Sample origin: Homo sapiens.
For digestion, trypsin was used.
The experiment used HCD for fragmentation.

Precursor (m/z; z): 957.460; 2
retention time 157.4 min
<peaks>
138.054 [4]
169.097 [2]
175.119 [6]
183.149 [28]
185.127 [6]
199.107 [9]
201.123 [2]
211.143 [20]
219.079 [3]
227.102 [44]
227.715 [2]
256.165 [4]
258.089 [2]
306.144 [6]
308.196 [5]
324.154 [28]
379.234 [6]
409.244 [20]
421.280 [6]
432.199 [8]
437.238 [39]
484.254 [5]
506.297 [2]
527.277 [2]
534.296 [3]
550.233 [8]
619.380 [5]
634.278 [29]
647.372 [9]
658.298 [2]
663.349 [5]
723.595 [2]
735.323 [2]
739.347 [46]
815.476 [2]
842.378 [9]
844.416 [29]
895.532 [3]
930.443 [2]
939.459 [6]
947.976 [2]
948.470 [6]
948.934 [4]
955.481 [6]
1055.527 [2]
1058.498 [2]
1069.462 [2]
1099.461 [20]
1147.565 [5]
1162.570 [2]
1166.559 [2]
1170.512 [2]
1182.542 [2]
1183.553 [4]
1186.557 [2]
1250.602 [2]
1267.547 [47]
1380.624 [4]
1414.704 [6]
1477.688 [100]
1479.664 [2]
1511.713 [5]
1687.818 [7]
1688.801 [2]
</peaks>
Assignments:
- 175.119: y1+ +R
- 432.199: y3+ +PC(cam)
- 658.298: y5+ +PE
- 842.378: y7+ +PS
- 1099.461: y9+ +PC(cam)
- 550.233: y9++
- 1267.547: y11+ +PA
- 634.278: y11++
- 1380.624: y12+ +L
- 1477.688: y13+ +P
- 739.347: y13++
- 1687.818: y15+ +PI
- 844.416: y15++
- 227.102: b2+ +PE
- 324.154: b3+ +P
- 437.238: b4+ +I
- 534.296: b5+ +P
- 647.372: b6+ +L
- 306.144: b3-H2O+
- 199.107: a2+
- 409.244: a4+
- 506.297: a5+
- 619.380: a6+
- 169.097: PA internal
- 183.149: PI-CO internal
- 211.143: PI internal
- 258.089: PC(cam) internal
- 308.196: PIP internal
- 379.234: PLPA internal
- 421.280: PIPL internal
Candidate: PEPIPLPAPC(cam)PSPEPC(cam)R
ID confidence: 0.99
Modifications: carbamidomethylation on C10 and carbamidomethylation on C16
Molecular formula: C84H132N22O25S2
Theoretical neutral mass: 1912.9175 Da
Intensity explained: 83%
Backbone bonds with an ion: 10 of 16
Organism: Homo sapiens
Measured neutral mass: 1912.905 Da
Residues the ladder does not order: P1-E2, P7-A8, P9-C10, P11-S12, P13-E14, P15-C16